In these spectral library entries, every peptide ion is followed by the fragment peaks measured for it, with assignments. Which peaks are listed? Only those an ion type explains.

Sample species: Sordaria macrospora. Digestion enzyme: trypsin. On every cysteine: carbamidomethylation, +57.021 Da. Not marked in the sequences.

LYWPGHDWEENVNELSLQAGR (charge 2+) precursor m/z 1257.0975
175.117[7] = y1
232.140[12] = y2
249.159[12] = a2
253.092[7] = internal HD
277.154[13] = b2
292.140[13] = internal PGH
303.177[18] = y3
407.168[45] = internal PGHD
431.235[22] = y4
463.233[8] = b3
544.320[14] = y5
560.285[6] = b4
593.246[24] = internal PGHDW
631.352[51] = y6
722.289[17] = internal PGHDWE
744.438[31] = y7
754.370[14] = b6
869.397[8] = b7
873.484[16] = y8
987.521[60] = y9
1025.983[96] = y18++
1055.463[6] = b8
1086.583[16] = y10
1184.528[7] = b9
1200.631[46] = y11
1329.673[54] = y12
1441.696[6] = y13-NH3
1458.715[45] = y13
1526.661[5] = b12
1527.665[6] = b12 isotope
1644.797[69] = y14
1742.789[12] = y15-NH3
1759.838[29] = y15
1878.857[9] = y16-H2O
1896.887[74] = y16
1953.898[29] = y17
2032.941[100] = y18-H2O
2050.950[83] = y18
2220.008[43] = y19-NH3
ID confidence: 99%

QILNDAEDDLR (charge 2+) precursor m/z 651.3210
101.071[4] = a1
173.091[3] = internal AE-CO
175.119[12] = y1
201.086[8] = internal AE
214.155[65] = a2
224.139[18] = b2-H2O
225.122[4] = b2-NH3
228.133[7] = internal LN
230.076[3] = internal ND
242.150[24] = b2
288.202[71] = y2
337.223[6] = b3-H2O
338.206[8] = b3-NH3
343.160[9] = internal LND
355.233[6] = b3
403.229[12] = y3
451.263[3] = b4-H2O
518.257[13] = y4
566.289[7] = b5-H2O
567.275[7] = b5-NH3
629.283[3] = y5-H2O
642.312[46] = p-H2O++
647.299[25] = y5
718.337[47] = y6
815.355[4] = y7-H2O
833.360[42] = y7
881.400[3] = b8-H2O
930.376[18] = y8-NH3
947.405[67] = y8
996.425[21] = b9-H2O
1043.458[6] = y9-NH3
1060.487[100] = y9
1173.585[4] = y10
ID confidence: 99%

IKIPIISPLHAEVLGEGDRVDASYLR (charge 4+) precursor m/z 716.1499
201.123[3] = internal IS
211.144[27] = internal IP
213.160[2] = internal VL
224.176[2] = b2-H2O
242.186[36] = b2
270.181[31] = internal VLG
280.166[2] = internal ISP-H2O
298.176[3] = internal ISP
302.099[3] = internal EGD
324.228[12] = internal IPI
337.259[8] = b3-H2O
355.270[35] = b3
411.260[9] = internal PIIS
609.336[14] = y5
943.979[5] = y17++
979.527[7] = y8
1092.564[9] = y20++
1151.578[7] = y10
1337.650[4] = y12
1450.722[2] = y13
1549.794[8] = y14
1678.838[13] = y15
1749.871[28] = y16
1886.932[13] = y17
2000.029[9] = y18
2097.073[100] = y19
2184.108[39] = y20
2279.166[2] = y21-H2O
2297.189[32] = y21
2489.302[7] = y23-H2O
2507.335[12] = y23
ID confidence: 99%

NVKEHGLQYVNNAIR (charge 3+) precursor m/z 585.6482
136.076[26] = Imm-Y
175.119[33] = y1
186.123[81] = a2
197.091[3] = b2-NH3
214.119[17] = b2
288.201[4] = y2
359.241[3] = y3
389.719[3] = b7++
395.203[4] = internal KEH
452.224[5] = internal KEHG
473.286[12] = y4
570.300[7] = y5-NH3
587.325[100] = y5
665.338[6] = b6
686.394[81] = y6
849.458[93] = y7
960.492[17] = y8-NH3
977.505[22] = y8
ID confidence: 99%

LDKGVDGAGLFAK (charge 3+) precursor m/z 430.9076
101.071[10] = internal GA-CO
120.081[69] = Imm-F
129.066[7] = internal GA
129.102[100] = y1-H2O
130.087[17] = y1-NH3
143.118[18] = internal GL-CO
147.113[42] = y1
171.113[13] = internal GL
173.056[9] = internal DG
183.113[7] = y3++
186.125[10] = internal KG
200.140[6] = y2-H2O
201.124[9] = a2
216.134[5] = internal DK-CO
218.150[38] = y2
229.118[7] = b2
244.130[7] = internal DK
301.151[5] = internal DKG
318.182[22] = internal GLF
365.218[64] = y3
389.218[7] = internal AGLF
400.221[9] = internal DKGV
414.236[7] = b4
478.304[16] = y4
485.306[19] = a5
513.307[12] = b5
531.799[8] = y11++
535.323[95] = y5
589.315[16] = y12++
606.363[15] = y6
663.382[33] = y7
685.350[15] = b7
778.410[23] = y8
813.411[7] = b9
934.501[39] = y10
ID confidence: 99%